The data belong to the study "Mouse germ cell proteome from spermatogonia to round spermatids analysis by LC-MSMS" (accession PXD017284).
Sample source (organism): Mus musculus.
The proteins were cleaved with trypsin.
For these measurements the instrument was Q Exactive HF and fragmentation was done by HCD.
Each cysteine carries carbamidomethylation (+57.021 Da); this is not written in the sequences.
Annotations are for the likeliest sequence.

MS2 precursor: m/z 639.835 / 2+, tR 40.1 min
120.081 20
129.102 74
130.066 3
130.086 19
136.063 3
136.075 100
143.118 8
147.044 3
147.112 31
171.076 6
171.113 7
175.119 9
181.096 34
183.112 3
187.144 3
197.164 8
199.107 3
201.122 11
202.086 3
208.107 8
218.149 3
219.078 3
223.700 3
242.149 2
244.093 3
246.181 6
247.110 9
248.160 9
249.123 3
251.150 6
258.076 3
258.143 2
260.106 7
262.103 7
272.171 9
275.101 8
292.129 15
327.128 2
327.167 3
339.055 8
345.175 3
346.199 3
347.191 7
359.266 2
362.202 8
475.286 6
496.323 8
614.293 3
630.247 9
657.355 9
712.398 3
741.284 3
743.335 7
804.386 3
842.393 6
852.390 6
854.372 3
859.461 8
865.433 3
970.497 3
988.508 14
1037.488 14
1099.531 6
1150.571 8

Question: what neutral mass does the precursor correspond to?
By the relation M = (m/z − 1.00728) × 2, M is 1277.655 Da.

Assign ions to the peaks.
120.081,F immonium
129.102,y1-H2O
130.086,y1-NH3
147.112,y1
248.160,y2
345.175,y3-NH3
362.202,y3
475.286,y4
804.386,b7
865.433,y7
1037.488,y9
1150.571,y10

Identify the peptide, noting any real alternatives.
#1 KLGDFQDLNTK | almost certain, 99%

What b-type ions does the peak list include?
b7.

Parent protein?
Transcription factor CP2-like protein 1 (Tfcp2l1, Q3UNW5), residues 84 to 94.

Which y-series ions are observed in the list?
y1, y2, y3, y4, y7, y9 and y10.